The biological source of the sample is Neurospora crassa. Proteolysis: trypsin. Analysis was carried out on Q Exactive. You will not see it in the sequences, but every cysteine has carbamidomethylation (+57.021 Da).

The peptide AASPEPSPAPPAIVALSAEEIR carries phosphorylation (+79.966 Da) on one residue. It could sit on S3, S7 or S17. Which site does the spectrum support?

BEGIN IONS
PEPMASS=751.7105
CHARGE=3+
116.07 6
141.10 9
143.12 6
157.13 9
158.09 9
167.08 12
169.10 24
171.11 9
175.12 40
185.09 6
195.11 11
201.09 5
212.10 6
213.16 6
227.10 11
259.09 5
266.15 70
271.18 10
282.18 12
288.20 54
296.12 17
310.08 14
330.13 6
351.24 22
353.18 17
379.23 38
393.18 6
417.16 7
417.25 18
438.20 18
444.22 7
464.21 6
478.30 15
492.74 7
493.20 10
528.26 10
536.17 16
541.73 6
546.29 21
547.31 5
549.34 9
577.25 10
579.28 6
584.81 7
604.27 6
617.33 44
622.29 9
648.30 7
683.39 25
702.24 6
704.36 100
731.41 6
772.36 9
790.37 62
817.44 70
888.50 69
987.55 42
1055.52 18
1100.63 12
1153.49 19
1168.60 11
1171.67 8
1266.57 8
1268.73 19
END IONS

Fits S3, not S7: b3 at 310.08 and b5 at 536.17. Ion evidence (y6 at 704.36, y7 at 817.44 and y9 at 987.55) fits S3, not S17. The answer is S3, corresponding to AAS(+79.97)PEPSPAPPAIVALSAEEIR.

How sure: 99%
Identified fragments: int(PA-CO) = 141.10; int(VA-CO) = 143.12; y1-NH3 = 158.09; int(PS-H2O) = 167.08; int(PA) = 169.10; int(VA) = 171.11; y1 = 175.12; int(PS) = 185.09; int(PP) = 195.11; int(AE) = 201.09; b3-H3PO4 = 212.10; int(IV) = 213.16; int(PE) = 227.10; int(EE) = 259.09; int(PAP) = 266.15; y2-NH3 = 271.18; int(PAI) = 282.18; y2 = 288.20; b3 = 310.08; int(AEE) = 330.13; int(PSPA) = 353.18; int(PPAI) = 379.23; int(SAEE) = 417.16; y3 = 417.25; b5-H3PO4 = 438.20; int(PPAIV) = 478.30; b5 = 536.17; y4 = 546.29; int(PPAIVA) = 549.34; int(PEPSPA) = 579.28; y5 = 617.33; b7-H3PO4 = 622.29; y13++ = 683.39; b7-H2O = 702.24; y6 = 704.36; b9-H3PO4 = 790.37; y7 = 817.44; y9 = 987.55; b12-H3PO4 = 1055.52; y10 = 1100.63; b12 = 1153.49; b13-H3PO4 = 1168.60; y11 = 1171.67; b13 = 1266.57; y12 = 1268.73